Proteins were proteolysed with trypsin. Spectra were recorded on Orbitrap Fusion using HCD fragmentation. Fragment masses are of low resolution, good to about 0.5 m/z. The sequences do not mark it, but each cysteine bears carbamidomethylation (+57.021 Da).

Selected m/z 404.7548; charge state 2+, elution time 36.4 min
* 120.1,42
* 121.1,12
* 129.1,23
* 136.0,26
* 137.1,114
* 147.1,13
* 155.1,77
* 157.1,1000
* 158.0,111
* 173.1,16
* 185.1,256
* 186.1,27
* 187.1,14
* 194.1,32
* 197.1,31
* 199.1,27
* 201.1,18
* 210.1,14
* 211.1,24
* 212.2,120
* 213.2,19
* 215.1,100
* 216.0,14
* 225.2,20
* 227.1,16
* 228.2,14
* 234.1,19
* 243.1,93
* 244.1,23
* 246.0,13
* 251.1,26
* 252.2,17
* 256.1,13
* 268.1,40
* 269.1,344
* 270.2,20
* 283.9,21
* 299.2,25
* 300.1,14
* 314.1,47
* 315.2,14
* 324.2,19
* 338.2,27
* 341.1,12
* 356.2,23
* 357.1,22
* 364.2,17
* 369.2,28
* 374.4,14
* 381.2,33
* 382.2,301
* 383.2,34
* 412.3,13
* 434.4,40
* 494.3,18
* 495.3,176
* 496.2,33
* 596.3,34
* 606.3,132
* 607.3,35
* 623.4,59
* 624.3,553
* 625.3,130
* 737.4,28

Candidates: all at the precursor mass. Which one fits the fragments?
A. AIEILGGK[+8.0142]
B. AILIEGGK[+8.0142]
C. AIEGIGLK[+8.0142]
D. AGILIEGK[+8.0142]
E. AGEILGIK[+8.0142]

Result: A, AIEILGGK[+8.0142]. The counts of b and y ions that match are 10 for A, 8 for B, 8 for C, 7 for D and 6 for E.

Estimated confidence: firm
Peaks accounted for: 155.1 -> y1, 212.2 -> y2, 269.1 -> y3, 382.2 -> y4, 495.3 -> y5, 624.3 -> y6, 737.4 -> y7, 369.2 -> y7^2, 185.1 -> b2, 314.1 -> b3, 137.1 -> y1-18, 194.1 -> y2-18, 251.1 -> y3-18, 606.3 -> y6-18, 157.1 -> a2, 383.2 -> y4 isotope, 496.2 -> y5 isotope, 625.3 -> y6 isotope